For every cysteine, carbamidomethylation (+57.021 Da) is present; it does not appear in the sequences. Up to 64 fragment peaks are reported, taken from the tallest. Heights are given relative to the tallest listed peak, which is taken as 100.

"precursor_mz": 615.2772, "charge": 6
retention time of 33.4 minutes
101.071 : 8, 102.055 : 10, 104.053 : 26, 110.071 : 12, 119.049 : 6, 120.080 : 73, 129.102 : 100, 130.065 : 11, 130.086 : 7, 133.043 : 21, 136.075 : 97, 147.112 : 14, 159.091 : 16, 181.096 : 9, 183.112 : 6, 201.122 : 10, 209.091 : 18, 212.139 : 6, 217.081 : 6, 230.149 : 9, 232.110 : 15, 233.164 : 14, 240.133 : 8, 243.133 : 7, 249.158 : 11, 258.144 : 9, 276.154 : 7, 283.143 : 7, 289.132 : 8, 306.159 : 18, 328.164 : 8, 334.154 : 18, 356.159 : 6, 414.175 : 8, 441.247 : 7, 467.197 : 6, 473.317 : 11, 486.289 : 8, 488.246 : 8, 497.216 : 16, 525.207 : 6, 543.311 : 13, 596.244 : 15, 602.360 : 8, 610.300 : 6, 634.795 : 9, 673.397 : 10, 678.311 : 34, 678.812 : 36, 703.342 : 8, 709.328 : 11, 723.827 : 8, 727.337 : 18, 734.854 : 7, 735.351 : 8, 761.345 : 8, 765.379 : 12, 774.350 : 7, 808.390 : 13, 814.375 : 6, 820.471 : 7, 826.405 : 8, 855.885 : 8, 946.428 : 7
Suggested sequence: EFHEAIVCVGMDKSEIMYTDEKQDQCGPLEK
P(correct): 90%
Alternatives: none close
Modified residues: only the fixed ones; Theoretical neutral mass: 3685.6409 Da; Error: -5.8 ppm; Explained intensity: 58%; Protein match: Lipocalin/cytosolic fatty-acid binding domain-containing protein (LOC100050100, A0A9L0RPN5); Observed mass: 3685.620 Da; Order taken from the database: E1-H3, E4-I6, C8-M17, D20-Q23, D24-Q25, P28-L29
Explained peaks: immonium Q = 101.071 | a1 = 102.055 | immonium M = 104.053 | immonium H = 110.071 | immonium F = 120.080 | y1-H2O = 129.102 | y1-NH3 = 130.086 | immonium C(cam) = 133.043 | immonium Y = 136.075 | y1 = 147.112 | internal SE = 217.081 | internal EI = 243.133 | y2-H2O = 258.144 | y2 = 276.154 | b3 = 414.175 | y4 = 486.289 | b4-H2O = 525.207 | y5 = 543.311 | b5-H2O = 596.244 | y6 = 703.342 | b6-H2O = 709.328 | y12++ = 723.827 | b6 = 727.337 | y13++ = 774.350 | b7-H2O = 808.390 | y7-NH3 = 814.375 | b7 = 826.405 | y14++ = 855.885 | y8 = 946.428

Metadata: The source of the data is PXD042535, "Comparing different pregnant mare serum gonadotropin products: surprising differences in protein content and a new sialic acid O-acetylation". Biological source: Equus caballus. The study compares the protein composition and the site-specific N-glycosylation of four commercial pregnant mare serum gonadotropin (equine chorionic gonadotropin) products by proteomics. Each product is one run, analysed for protein identification and glycopeptides. Sample details: material: pregnant mare serum gonadotropin product; product: company A. Protein digestion was performed with trypsin. Acquisition instrument: Q Exactive.